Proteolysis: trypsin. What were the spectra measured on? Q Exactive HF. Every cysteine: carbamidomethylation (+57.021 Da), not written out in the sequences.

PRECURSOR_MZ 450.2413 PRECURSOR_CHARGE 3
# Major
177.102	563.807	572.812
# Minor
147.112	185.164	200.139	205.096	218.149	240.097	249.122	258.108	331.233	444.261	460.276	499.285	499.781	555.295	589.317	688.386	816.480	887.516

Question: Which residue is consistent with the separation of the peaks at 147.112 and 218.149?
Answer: Observed difference: 71.037. Matching residue: alanine (A). Residue mass: 71.037.

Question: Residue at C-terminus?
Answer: Lysine, written K.

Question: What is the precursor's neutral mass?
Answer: 1347.702 Da [(m/z − 1.00728) × 3].

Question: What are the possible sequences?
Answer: GFEQAKVEELAK
Certainty: high

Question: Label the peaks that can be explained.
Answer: 147.11 y(1)+; 177.10 a(2)+; 200.14 y(2)-H2O+; 205.10 b(2)+; 218.15 y(2)+; 240.10 internal EQ-H2O; 258.11 internal EQ; 331.23 y(3)+; 444.26 y(8)++; 460.28 y(4)+; 499.29 y(9)-H2O++; 499.78 y(9)-NH3++; 563.81 y(10)-H2O++; 572.81 y(10)++; 589.32 y(5)+; 688.39 y(6)+; 816.48 y(7)+; 887.52 y(8)+

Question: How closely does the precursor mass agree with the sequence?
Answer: Theory gives m/z 450.2418; the error is then -1.0 ppm.

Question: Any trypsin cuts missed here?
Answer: 1 in total, after K6.

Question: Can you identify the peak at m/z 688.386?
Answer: m/z 688.386 = y(6)+; the last 6 residues (VEELAK), charge 1+.

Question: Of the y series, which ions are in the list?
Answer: y1, y2, y3, y4, y5, y6, y7, y8 and y10.